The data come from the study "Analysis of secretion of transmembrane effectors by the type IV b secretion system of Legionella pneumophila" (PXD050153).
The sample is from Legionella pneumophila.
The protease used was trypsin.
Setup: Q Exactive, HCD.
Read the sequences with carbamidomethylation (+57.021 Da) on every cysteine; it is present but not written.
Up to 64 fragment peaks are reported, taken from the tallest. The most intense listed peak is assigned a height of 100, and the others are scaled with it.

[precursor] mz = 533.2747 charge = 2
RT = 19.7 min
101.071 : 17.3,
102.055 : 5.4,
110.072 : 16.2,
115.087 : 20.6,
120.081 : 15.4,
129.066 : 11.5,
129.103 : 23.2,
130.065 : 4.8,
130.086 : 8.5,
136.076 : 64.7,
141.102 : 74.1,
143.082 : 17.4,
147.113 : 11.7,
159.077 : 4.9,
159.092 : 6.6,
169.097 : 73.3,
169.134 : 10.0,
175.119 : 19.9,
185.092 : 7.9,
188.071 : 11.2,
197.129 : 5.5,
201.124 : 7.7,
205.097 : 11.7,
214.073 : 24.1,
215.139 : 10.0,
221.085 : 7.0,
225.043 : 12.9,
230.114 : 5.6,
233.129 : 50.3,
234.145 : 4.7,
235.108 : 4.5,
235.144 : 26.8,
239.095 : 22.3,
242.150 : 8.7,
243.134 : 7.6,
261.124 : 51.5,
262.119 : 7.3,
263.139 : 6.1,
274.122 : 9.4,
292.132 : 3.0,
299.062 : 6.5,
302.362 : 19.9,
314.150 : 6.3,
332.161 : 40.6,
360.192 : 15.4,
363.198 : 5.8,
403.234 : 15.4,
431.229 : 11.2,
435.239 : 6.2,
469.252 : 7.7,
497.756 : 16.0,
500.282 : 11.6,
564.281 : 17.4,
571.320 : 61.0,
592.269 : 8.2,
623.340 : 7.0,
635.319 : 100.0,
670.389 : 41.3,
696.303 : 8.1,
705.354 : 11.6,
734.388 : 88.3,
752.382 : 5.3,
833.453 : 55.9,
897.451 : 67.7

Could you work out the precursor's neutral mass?
Neutral mass = 2 × (m/z − 1.00728) = 1064.535 Da.

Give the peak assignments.
ion	m/z
imm. E	102.055
imm. Y	136.076
a2	141.102
b2	169.097
y1	175.119
int(PY-CO)	233.129
int(YV-CO)	235.144
int(PY)	261.124
int(YV)	263.139
b3-H2O	314.150
b3	332.161
int(PYV)	360.192
a4	403.234
b4	431.229
y3	435.239
y8++	497.756
y4-CH4SO	500.282
y4	564.281
y5-CH4SO	571.320
y5	635.319
y6-CH4SO	670.389
y6	734.388
y7-CH4SO	833.453
y7	897.451

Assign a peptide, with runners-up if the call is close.
APYVAEM[Oxidation]IR, 99%

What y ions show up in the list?
y1, y3, y4, y5, y6, y7 and y8.

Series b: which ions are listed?
b2, b3 and b4.

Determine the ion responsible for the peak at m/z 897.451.
For m/z 897.451, the assignment is y7: the last 7 residues (YVAEMIR), charge 1+.

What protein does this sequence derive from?
Penicillin-binding protein 1A (mrcA, A0A378K646), residues 265 to 273 (shared; other genes: 5).